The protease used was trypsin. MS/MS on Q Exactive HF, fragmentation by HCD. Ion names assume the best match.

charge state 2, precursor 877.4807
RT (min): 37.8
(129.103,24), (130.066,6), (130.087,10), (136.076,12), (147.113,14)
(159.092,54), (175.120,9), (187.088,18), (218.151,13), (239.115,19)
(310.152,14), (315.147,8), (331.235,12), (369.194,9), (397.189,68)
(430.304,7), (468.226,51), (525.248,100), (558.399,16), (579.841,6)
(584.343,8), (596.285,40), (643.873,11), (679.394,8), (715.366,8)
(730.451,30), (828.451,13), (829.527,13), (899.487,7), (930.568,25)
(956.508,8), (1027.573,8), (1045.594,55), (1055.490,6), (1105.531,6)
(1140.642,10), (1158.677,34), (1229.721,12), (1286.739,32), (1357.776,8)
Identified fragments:
147.113 y1
218.151 y2
331.235 y3
430.304 y4
558.399 y5
730.451 y7
930.568 y9
1045.594 y10
129.103 y1-H2O
130.087 y1-NH3
315.147 internal-WAG
159.092 imm W
Likeliest peptide: (pyro)-QIWAGAVDTVGDKVLAK
Assignment confidence: moderate, 75%
Runners-up: (pyro)-QIWGAAVDTVGDKVLAK, very weak, 25%
Observed mass: 1752.947 Da